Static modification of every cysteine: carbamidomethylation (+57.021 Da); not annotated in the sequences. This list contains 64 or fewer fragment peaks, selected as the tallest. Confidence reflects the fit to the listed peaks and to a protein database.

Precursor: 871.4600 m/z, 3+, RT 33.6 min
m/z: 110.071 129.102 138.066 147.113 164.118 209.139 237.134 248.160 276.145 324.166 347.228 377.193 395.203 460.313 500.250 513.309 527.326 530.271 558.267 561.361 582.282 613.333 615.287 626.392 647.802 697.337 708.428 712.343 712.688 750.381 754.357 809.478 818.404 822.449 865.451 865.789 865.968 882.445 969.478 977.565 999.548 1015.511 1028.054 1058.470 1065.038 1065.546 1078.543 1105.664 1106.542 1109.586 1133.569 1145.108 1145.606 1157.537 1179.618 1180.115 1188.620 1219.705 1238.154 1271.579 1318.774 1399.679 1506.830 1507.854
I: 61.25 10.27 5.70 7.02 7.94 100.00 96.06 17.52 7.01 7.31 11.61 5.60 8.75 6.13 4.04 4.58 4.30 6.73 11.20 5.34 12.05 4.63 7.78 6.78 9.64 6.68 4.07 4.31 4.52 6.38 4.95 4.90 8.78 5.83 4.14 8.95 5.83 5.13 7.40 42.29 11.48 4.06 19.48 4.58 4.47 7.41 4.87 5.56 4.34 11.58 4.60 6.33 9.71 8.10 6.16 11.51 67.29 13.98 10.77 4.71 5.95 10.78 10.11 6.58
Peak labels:
209.139: a2+
237.134: b2+
1188.620: y23++
110.071: imm(H)
977.565: y9+
1028.054: y20++
248.160: y2+
1219.705: y11+
582.282: b12++
347.228: y3+
1109.586: y21++
1180.115: y23-NH3++
999.548: y19++
558.267: b5+
1238.154: y24++
129.102: y1-H2O+
1506.830: y14+
1145.606: y22++ isotope
647.802: b13++
865.789: prec-NH3+++
818.404: b16++
395.203: b4+
615.287: b6+
969.478: b10+
324.166: b3+
147.113: y1+
530.271: a5+
697.337: b14++
1145.108: y22++
1179.618: y23-H2O++
460.313: y4+
1318.774: y12+
822.449: y15++
865.968: y16++
377.193: b4-H2O+
1105.664: y10+
561.361: y5+
882.445: b9+
754.357: b15++
809.478: y7+
1078.543: a11+
1133.569: b22++
1106.542: b11+
712.343: b7+
865.451: prec-H2O+++
708.428: y6+
Putative peptide: HVSAYGPGLSHGMVNKPATFTIVTK
Probability correct: 99%
Mods: none | Calculated monoisotopic mass: 2611.3581 Da | Precursor error: +0.0 ppm | Explained intensity: 87% | Bond coverage: 22 of 24 | Species: Homo sapiens | Measured neutral mass: 2611.358 Da

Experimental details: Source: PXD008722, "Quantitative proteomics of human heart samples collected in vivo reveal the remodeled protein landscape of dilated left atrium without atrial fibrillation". The analysed material came from Homo sapiens. Digested with trypsin. Precursors were fragmented using HCD; instrument: Q Exactive.